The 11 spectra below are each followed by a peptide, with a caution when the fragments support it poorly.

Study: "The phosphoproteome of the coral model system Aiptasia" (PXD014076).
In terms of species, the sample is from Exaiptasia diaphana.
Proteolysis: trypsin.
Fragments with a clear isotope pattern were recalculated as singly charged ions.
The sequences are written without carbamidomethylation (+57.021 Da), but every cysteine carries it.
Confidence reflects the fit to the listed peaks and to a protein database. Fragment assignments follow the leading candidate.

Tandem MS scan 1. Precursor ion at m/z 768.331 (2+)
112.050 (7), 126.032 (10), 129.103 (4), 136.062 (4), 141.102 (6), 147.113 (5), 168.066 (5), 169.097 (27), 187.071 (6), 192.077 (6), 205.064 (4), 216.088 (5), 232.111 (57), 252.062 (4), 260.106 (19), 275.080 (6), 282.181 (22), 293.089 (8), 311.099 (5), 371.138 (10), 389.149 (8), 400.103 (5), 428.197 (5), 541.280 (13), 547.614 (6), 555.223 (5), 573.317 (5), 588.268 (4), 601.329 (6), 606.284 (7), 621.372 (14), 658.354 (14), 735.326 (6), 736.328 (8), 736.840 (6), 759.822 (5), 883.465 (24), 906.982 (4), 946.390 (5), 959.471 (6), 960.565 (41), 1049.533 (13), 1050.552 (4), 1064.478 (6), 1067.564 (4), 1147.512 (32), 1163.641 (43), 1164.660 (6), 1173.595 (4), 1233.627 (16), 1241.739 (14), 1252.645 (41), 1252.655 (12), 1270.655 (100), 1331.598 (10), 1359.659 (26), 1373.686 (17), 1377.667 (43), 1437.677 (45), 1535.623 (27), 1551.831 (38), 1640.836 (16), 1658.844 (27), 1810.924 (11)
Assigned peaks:
147.113,y1 +K
601.329,y6
658.354,y7 +G
883.465,y9 +PQ
1147.512,y11 +PS[Phospho]
1331.598,y13 +PS
205.064,b2 +M[Oxidation]G
389.149,b4 +PS
129.103,y1-H2O
1049.533,y11-H3PO4
1233.627,y13-H3PO4
371.138,b4-H2O
555.223,b6-H3PO4
736.328,parent-CH4SO++
759.822,parent-NH3++
Best hit: M[Oxidation]GPSPS[Phospho]PQGPGSNVK
Probability correct: 0.90
Not ruled out: -
Theoretical neutral mass: 1534.6487 Da; Matched intensity: 17%; Bonds covered: 6 of 14; Neutral mass: 1534.647 Da; Order taken from the database: M1-G2, P3-S4, P5-S6, P7-Q8, P10-V14

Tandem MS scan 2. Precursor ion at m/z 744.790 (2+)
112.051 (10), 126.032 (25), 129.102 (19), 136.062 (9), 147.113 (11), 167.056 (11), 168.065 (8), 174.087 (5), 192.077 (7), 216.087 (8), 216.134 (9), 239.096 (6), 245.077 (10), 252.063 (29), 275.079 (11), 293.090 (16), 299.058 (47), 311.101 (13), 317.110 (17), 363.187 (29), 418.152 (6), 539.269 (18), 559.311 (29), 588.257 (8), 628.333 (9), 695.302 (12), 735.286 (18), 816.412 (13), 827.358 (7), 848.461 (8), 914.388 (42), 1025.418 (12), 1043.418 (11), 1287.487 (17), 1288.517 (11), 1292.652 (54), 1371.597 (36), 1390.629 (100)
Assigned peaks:
147.113,y1 +K
363.187,y3 +SE
559.311,y5 +PV
827.358,y7 +TS[Phospho]
914.388,y8 +S
1043.418,y9 +E
1287.487,y11 +DE
317.110,b3 +SND
129.102,y1-H2O
628.333,y6-H3PO4
816.412,y8-H3PO4
1025.418,y9-H2O
174.087,a2
Best hit: SNDEESTS[Phospho]PVSEK
Probability correct: 0.98
Not ruled out: -
Theoretical neutral mass: 1487.5665 Da; Matched intensity: 31%; Bonds covered: 8 of 12; Neutral mass: 1487.565 Da; Order taken from the database: S1-N2, T7-S8, P9-V10, S11-E12

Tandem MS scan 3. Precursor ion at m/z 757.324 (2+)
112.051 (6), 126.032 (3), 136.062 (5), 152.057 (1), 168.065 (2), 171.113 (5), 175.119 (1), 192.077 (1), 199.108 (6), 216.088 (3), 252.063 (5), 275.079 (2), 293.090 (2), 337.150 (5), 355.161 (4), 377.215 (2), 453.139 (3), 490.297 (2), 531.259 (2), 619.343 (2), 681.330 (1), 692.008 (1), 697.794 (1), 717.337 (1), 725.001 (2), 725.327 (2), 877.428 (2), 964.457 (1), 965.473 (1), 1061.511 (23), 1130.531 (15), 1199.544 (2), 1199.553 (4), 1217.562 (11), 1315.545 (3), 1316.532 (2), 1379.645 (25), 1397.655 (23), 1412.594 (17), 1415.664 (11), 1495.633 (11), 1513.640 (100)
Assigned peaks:
175.119,y1 +R
377.215,y3 +TT
490.297,y4 +L
619.343,y5 +E
877.428,y7 +EE
964.457,y8 +S
1061.511,y9 +P
531.259,y9++
1315.545,y11 +SS[Phospho]
1412.594,y12 +P
199.108,b2 +TP
453.139,b4 +SS[Phospho]
1130.531,y10-H3PO4
1217.562,y11-H3PO4
697.794,y12-H2O++
355.161,b4-H3PO4
171.113,a2
1513.640,parent
Best hit: TPSS[Phospho]PSEEELTTR
Probability correct: 0.95
Not ruled out: -
Theoretical neutral mass: 1512.6345 Da; Matched intensity: 62%; Bonds covered: 9 of 12; Neutral mass: 1512.633 Da; Order taken from the database: S3-S4

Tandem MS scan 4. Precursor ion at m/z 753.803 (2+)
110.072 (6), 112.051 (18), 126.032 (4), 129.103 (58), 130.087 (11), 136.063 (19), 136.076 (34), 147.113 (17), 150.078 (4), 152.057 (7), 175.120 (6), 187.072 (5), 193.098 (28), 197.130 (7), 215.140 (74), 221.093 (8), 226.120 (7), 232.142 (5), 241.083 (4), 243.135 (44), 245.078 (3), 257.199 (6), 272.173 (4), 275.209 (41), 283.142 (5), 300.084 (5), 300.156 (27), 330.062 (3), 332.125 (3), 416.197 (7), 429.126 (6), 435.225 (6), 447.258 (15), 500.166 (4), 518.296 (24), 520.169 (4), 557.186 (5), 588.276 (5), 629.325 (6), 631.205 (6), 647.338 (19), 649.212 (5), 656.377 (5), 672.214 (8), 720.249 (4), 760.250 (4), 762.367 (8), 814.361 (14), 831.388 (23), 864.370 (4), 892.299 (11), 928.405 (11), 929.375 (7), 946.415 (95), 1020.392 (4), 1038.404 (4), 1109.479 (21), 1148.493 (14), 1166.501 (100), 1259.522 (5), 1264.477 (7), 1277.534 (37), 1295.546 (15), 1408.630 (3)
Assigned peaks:
147.113,y1 +K
275.209,y2 +K
447.258,y4 +GD
518.296,y5 +A
647.338,y6 +E
762.367,y7 +D
1264.477,y11
243.135,b2 +LE
300.156,b3 +G
129.103,y1-H2O
130.087,y1-NH3
257.199,y2-H2O
629.325,y6-H2O
831.388,y8-H3PO4
416.197,y8-H3PO4++
946.415,y9-H3PO4
1109.479,y10-H3PO4
1166.501,y11-H3PO4
1295.546,y12-H3PO4
215.140,a2
187.072,internal EG
193.098,internal GY-CO
221.093,internal GY
245.078,internal DE
136.076,Y immonium
Best hit: LEGYDS[Phospho]DEAGDKK
Probability correct: 0.99
Not ruled out: -
Theoretical neutral mass: 1505.5923 Da; Matched intensity: 71%; Bonds covered: 8 of 12; Neutral mass: 1505.591 Da; Order taken from the database: L1-E2, Y4-S6, G10-D11

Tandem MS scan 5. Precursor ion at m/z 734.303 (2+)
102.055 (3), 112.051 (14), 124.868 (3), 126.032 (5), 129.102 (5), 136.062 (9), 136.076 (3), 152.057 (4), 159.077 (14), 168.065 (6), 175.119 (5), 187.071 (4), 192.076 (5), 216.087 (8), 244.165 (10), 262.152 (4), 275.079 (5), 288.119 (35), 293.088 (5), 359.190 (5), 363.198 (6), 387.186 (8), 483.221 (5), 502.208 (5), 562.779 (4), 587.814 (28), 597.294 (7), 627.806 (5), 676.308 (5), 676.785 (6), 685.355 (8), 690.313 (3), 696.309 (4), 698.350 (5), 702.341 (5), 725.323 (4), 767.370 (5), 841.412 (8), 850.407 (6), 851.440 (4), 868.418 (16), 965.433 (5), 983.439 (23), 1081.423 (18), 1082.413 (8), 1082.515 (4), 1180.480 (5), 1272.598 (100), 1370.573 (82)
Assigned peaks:
175.119,y1 +R
262.152,y2 +S
363.198,y3 +T
597.294,y5 +SF
698.350,y6 +T
1081.423,y9 +DTS[Phospho]
1180.480,y10 +V
159.077,b2 +TG
288.119,b3 +E
387.186,b4 +V
502.208,b5 +D
767.370,y7-H3PO4
868.418,y8-H3PO4
983.439,y9-H3PO4
1082.515,y10-H3PO4
359.190,a4
102.055,E immonium
Best hit: TGEVDTS[Phospho]TSFTSR
Probability correct: 0.90
Not ruled out: TGEVDT[Phospho]STSFTSR (0.05)
The site of the modification is ambiguous.
Theoretical neutral mass: 1466.5926 Da; Matched intensity: 31%; Bonds covered: 9 of 12; Neutral mass: 1466.591 Da; Order taken from the database: T1-G2, T6-S7, S9-F10

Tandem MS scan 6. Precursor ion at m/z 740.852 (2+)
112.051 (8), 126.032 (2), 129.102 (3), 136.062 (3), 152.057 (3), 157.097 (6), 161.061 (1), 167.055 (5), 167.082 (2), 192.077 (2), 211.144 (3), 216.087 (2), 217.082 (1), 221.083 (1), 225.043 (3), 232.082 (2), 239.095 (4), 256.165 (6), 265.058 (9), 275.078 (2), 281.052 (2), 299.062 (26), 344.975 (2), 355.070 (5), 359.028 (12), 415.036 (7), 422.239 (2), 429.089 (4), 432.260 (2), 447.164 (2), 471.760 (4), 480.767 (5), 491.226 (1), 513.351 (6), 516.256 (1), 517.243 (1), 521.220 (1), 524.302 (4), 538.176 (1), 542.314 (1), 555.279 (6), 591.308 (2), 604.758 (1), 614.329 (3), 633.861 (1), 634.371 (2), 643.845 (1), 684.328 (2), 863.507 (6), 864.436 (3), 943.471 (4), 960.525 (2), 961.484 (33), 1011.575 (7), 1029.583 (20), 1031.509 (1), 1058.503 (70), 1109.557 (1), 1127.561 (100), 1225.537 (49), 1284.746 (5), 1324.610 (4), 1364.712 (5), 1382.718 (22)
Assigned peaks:
513.351,y4
864.436,y7 +PSS[Phospho]
961.484,y8 +P
1225.537,y10 +PS[Phospho]
1324.610,y11 +V
157.097,b2 +GV
256.165,b3 +V
863.507,y8-H3PO4
943.471,y8-H2O
432.260,y8-H3PO4++
1127.561,y10-H3PO4
604.758,y10-NH3++
422.239,b5-H3PO4
129.102,a2
211.144,internal PI
265.058,internal PS[Phospho]
Best hit: GVVPS[Phospho]PPSS[Phospho]PIRK
Probability correct: 0.75
Not ruled out: GVVPS[Phospho]PPS[Phospho]SPIRK (0.15)
The site of the modification is ambiguous.
Neutral mass: 1479.689 Da

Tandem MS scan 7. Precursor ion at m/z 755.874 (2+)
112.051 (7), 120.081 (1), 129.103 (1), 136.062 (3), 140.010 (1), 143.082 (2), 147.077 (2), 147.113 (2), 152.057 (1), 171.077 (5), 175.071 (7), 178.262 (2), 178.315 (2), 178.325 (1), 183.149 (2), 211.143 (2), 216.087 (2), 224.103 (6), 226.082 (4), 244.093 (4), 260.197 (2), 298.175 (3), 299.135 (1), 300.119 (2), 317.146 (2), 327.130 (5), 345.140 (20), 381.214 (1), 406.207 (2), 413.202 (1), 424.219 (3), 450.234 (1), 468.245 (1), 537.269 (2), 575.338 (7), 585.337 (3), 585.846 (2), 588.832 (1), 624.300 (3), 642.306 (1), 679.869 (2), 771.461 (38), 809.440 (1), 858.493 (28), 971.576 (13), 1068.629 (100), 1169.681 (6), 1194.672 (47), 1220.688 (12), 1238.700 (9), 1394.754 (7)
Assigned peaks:
147.113,y1 +K
260.197,y2 +L
575.338,y5 +SEV
771.461,y7 +PV
858.493,y8 +S
971.576,y9 +L
1068.629,y10 +P
1169.681,y11 +T
585.337,y11++
175.071,b2 +SS
129.103,y1-H2O
1238.700,y12-H3PO4
244.093,b3-H3PO4
345.140,b4-H3PO4
642.306,b7-H3PO4
147.077,a2
183.149,internal PL-CO
211.143,internal PL
298.175,internal PLS
413.202,internal PVSE
Best hit: SSS[Phospho]TPLSPVSEVLK
Probability correct: 0.90
Not ruled out: -
Theoretical neutral mass: 1509.7328 Da; Matched intensity: 65%; Bonds covered: 9 of 13; Neutral mass: 1509.733 Da; Order taken from the database: P8-V9, S10-V12

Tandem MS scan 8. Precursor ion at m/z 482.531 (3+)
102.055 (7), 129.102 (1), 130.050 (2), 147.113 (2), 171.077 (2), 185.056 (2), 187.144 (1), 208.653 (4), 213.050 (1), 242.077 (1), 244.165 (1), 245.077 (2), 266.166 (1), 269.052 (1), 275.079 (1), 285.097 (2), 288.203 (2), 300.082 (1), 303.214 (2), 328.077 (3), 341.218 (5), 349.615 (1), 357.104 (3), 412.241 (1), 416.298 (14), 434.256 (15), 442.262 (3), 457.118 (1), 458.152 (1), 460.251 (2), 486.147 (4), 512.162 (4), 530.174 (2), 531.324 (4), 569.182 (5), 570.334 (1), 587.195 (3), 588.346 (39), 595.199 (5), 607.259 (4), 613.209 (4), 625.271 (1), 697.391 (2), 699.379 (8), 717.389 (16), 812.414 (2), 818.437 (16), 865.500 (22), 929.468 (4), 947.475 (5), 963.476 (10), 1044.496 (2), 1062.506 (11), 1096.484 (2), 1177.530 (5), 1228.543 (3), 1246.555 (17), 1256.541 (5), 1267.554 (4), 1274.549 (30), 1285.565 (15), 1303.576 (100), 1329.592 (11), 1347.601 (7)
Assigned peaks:
147.113,y1 +K
303.214,y2 +R
416.298,y3 +L
208.653,y3++
531.324,y4 +D
266.166,y4++
588.346,y5 +G
717.389,y6 +E
818.437,y7 +T
947.475,y8 +E
1062.506,y9 +D
1177.530,y10 +D
269.052,b2 +TS[Phospho]
129.102,y1-H2O
570.334,y5-H2O
699.379,y6-H2O
929.468,y8-H2O
1044.496,y9-H2O
1246.555,y11-H3PO4
171.077,b2-H3PO4
530.174,b5-H3PO4
102.055,E immonium
Best hit: TS[Phospho]DDETEGDLRK
Probability correct: 0.90
Not ruled out: T[Phospho]SDDETEGDLRK (0.10)
The site of the modification is ambiguous.
Theoretical neutral mass: 1444.5719 Da; Matched intensity: 36%; Bonds covered: 10 of 11; Neutral mass: 1444.571 Da; Order taken from the database: T1-S2

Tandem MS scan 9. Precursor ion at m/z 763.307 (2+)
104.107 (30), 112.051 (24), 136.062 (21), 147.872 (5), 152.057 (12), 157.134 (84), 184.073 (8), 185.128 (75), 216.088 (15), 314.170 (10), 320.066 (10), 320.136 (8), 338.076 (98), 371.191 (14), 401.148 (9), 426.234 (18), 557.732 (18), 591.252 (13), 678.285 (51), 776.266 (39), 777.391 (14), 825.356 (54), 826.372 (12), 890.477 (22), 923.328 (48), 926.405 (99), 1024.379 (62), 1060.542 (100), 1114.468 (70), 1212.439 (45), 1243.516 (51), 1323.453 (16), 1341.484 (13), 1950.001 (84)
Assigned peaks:
776.266,y6
923.328,y7 +F
1024.379,y8 +T
1212.439,y10 +GM
1341.484,y11 +E
185.128,b2 +AL
314.170,b3 +E
371.191,b4 +G
591.252,y5-H3PO4
678.285,y6-H3PO4
825.356,y7-H3PO4
926.405,y8-H3PO4
1114.468,y10-H3PO4
557.732,y10-H3PO4++
1243.516,y11-H3PO4
157.134,a2
Best hit: ALEGMTFSES[Phospho]MSR
Probability correct: 0.50
Not ruled out: ALEGMTFSESMS[Phospho]R (0.50)
The site of the modification is ambiguous.
Neutral mass: 1524.599 Da

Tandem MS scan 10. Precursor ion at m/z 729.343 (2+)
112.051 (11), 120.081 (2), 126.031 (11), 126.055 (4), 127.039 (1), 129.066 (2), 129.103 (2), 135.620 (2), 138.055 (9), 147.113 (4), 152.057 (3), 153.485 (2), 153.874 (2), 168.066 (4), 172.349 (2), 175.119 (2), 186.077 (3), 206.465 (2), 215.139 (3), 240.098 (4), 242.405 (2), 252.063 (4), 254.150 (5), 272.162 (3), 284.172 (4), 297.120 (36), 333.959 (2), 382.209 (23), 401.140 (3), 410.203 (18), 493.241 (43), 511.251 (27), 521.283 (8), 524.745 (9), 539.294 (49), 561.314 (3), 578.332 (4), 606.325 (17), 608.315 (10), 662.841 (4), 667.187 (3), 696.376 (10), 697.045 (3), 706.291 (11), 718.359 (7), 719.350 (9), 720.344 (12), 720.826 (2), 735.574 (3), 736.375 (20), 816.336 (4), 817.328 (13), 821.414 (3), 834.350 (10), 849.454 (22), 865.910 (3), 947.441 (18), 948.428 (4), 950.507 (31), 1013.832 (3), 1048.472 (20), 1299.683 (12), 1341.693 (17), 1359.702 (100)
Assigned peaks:
147.113,y1 +K
284.172,y2 +H
539.294,y5 +PGT
706.291,y6 +S[Phospho]
834.350,y7 +Q
947.441,y8 +I
524.745,y9++ +T
240.098,b2 +[Gln->pyro-Glu]-QQ
297.120,b3 +G
410.203,b4 +L
511.251,b5 +T
129.103,y1-H2O
521.283,y5-H2O
608.315,y6-H3PO4
736.375,y7-H3PO4
816.336,y7-H2O
817.328,y7-NH3
849.454,y8-H3PO4
950.507,y9-H3PO4
493.241,b5-H2O
606.325,b6-H2O
821.414,b8-H3PO4
382.209,a4
720.344,parent-H2O++
720.826,parent-NH3++
215.139,internal LT
254.150,internal GLT-H2O
272.162,internal GLT
Best hit: [Gln->pyro-Glu]-QQGLTIQS[Phospho]PGTHK
Probability correct: 0.99
Not ruled out: -
Theoretical neutral mass: 1456.6712 Da; Matched intensity: 60%; Bonds covered: 9 of 12; Neutral mass: 1456.671 Da; Order taken from the database: Q1-Q2, P9-T11

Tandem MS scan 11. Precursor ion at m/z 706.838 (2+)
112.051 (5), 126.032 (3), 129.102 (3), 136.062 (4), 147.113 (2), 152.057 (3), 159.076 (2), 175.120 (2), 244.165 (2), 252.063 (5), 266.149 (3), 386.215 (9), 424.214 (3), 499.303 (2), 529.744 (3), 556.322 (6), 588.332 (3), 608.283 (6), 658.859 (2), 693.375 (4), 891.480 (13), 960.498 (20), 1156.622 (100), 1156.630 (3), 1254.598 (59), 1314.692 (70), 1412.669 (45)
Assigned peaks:
175.120,y1 +R
386.215,y3 +PN
499.303,y4 +L
556.322,y5 +G
693.375,y6 +H
891.480,y8 +PT
529.744,y9++ +S[Phospho]
1254.598,y11 +PV
159.076,b2 +SA
960.498,y9-H3PO4
1156.622,y11-H3PO4
424.214,b5-H3PO4
1412.669,parent
Best hit: SAPVS[Phospho]PTHGLPNR
Probability correct: 0.99
Not ruled out: -
Theoretical neutral mass: 1411.6609 Da; Matched intensity: 70%; Bonds covered: 8 of 12; Neutral mass: 1411.661 Da; Order taken from the database: S1-A2, P3-V4, P6-T7, P11-N12